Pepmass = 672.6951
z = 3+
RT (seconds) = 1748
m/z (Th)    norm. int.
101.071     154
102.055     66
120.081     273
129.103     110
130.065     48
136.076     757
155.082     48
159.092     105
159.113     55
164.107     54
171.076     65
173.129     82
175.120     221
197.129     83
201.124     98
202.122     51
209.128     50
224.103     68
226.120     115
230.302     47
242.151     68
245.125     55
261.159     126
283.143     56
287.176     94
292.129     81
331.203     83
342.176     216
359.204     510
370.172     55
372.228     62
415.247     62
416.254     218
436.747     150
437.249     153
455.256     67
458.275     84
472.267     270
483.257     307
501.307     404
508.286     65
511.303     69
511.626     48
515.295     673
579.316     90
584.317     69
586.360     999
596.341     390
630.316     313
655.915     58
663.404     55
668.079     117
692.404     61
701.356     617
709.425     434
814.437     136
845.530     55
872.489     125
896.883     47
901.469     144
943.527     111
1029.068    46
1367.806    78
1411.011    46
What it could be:
1. [+57.0215]-SPQLLIYAATSLADGVPSR - fair
Labelled peaks: 136.076 is immonium Y | 515.295 is y5 | 701.356 is y7 | 359.204 is y3 | 709.425 is b6 | 596.341 is b5 | 630.316 is y6 | 483.257 is b4 | 175.120 is y1 | 342.176 is a3 | 101.071 is immonium Q | 901.469 is y9 | 814.437 is y8 | 872.489 is b7 | 226.120 is int PQ | 943.527 is b8 | 201.124 is int SL | 579.316 is b5-NH3 | 458.275 is y4 | 197.129 is int VP | 173.129 is int SL-CO | 242.151 is int QL | 224.103 is b2-H2O | 692.404 is b6-NH3 | 245.125 is y2-NH3 | 370.172 is b3

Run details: The protein sample was treated with trypsin for digestion. Instrument: Q Exactive HF, HCD.